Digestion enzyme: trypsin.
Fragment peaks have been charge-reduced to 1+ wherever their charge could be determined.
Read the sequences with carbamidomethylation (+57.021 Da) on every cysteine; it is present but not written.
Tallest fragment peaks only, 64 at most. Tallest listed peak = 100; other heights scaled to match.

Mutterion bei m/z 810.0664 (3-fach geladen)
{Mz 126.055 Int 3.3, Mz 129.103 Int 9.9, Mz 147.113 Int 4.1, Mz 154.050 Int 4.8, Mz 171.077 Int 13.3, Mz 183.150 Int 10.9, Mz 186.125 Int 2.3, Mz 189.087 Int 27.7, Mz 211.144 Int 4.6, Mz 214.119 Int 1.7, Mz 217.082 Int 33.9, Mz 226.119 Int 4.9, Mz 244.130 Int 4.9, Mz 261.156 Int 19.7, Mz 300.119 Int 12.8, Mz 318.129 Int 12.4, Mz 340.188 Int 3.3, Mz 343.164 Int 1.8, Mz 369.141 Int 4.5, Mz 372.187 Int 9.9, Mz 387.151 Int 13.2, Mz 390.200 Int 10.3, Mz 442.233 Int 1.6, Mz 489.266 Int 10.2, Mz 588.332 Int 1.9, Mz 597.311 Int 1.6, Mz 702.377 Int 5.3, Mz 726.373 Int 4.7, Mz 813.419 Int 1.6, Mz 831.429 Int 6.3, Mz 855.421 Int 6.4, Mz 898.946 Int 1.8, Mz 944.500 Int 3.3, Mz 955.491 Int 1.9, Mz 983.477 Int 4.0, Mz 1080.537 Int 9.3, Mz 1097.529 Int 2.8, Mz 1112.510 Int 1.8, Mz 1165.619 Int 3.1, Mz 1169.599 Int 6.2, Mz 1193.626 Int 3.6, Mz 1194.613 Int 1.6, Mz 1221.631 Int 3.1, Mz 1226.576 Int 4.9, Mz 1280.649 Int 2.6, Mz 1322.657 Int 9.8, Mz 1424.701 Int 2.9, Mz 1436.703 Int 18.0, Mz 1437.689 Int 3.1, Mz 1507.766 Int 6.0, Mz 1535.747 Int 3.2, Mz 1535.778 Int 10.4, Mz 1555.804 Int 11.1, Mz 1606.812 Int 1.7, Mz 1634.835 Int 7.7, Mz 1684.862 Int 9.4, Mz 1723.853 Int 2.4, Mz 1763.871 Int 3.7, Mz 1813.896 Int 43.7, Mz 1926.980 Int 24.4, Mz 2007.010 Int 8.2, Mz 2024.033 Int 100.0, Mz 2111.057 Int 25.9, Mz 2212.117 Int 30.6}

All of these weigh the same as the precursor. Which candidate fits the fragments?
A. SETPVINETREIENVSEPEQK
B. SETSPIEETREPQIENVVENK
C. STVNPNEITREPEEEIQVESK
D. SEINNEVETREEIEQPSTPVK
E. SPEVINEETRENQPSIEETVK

Candidate B, SETSPIEETREPQIENVVENK. b and y ions that find a matching peak: 5 for A, 18 for B, 3 for C, 3 for D and 1 for E.

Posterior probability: 99%
Peak assignments: y1 +K = 147.113, y2 +N = 261.156, y3 +E = 390.200, y4 +V = 489.266, y5 +V = 588.332, y6 +N = 702.377, y7 +E = 831.429, y8 +I = 944.500, y10 +PQ = 1169.599, y13 +TRE = 1555.804, y14 +E = 1684.862, y15 +E = 1813.896, y16 +I = 1926.980, y17 +P = 2024.033, y18 +S = 2111.057, y19 +T = 2212.117, b2 +SE = 217.082, b3 +T = 318.129, y1-H2O = 129.103, y2-NH3 = 244.130, y3-H2O = 372.187, y7-H2O = 813.419, y11-H2O = 1280.649, y15-NH3++ = 898.946, y16-NH3++ = 955.491, y17-NH3 = 2007.010, b3-H2O = 300.119, b4-H2O = 387.151, b10-H2O = 1112.510, a2 = 189.087, internal PI-CO = 183.150, internal NV-CO = 186.125, internal PI = 211.144, internal NV = 214.119, internal PQ = 226.119, internal PIE = 340.188, internal ENV = 343.164, internal ENVV = 442.233